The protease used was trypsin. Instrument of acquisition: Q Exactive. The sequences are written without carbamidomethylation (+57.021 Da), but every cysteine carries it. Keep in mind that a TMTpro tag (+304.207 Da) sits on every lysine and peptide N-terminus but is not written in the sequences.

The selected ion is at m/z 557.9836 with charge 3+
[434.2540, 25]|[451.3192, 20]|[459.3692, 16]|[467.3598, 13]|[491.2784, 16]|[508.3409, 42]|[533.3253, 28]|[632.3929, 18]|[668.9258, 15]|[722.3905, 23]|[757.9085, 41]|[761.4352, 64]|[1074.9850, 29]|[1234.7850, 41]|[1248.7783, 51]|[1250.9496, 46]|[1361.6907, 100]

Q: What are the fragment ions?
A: b4 (761.4352) | y2 (508.3409) | b2 (533.3253) | b1 (434.2540) | y1 (451.3192) | b3 (632.3929)

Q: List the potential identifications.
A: EVVESCRGK [confident, 99%]

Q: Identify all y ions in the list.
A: y1 and y2.

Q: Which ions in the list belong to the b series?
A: b1, b2, b3 and b4.